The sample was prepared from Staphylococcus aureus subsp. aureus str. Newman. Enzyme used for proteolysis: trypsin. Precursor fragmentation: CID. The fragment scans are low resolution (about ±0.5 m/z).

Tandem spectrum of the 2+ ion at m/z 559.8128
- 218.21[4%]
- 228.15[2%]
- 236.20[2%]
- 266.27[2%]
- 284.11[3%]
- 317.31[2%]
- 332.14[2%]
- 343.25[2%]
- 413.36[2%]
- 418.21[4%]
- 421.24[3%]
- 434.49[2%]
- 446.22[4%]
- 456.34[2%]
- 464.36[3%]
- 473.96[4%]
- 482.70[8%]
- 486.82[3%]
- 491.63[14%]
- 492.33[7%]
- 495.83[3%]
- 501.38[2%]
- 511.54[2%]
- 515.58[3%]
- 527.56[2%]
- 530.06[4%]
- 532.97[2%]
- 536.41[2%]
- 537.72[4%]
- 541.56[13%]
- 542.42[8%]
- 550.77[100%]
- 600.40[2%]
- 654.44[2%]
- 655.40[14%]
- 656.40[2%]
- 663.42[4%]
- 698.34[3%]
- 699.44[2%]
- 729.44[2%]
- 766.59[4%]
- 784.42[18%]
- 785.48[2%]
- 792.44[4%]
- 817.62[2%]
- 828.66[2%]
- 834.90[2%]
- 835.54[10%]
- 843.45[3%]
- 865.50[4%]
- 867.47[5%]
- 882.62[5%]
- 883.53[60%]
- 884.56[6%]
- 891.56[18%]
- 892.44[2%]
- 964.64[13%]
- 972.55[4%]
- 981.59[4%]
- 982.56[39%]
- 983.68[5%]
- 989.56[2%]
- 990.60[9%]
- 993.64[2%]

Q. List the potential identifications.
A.
- K[Label:13C(6)15N(2)]VVEYAHEK[Label:13C(6)15N(2)] (confidence 99%)

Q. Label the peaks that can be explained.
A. 218.21 = b2-18, 236.20 = b2, 284.11 = y2, 317.31 = b3-18, 421.24 = y3, 464.36 = b4, 491.63 = y8^2, 492.33 = y4, 550.77 = prec-18^2, 655.40 = y5, 656.40 = y5 iso1, 698.34 = b6, 699.44 = b6 iso1, 784.42 = y6, 785.48 = y6 iso1, 835.54 = b7, 865.50 = y7-18, 883.53 = y7, 884.56 = y7 iso1, 964.64 = b8, 982.56 = y8, 983.68 = y8 iso1

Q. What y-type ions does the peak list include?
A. y2, y3, y4, y5, y6, y7 and y8.

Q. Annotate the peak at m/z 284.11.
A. At m/z 284.11 the ion is y2, which denotes the last 2 residues (EK), charge 1+.

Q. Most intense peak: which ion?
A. For m/z 550.77, the assignment is prec-18^2: the whole peptide after loss of water.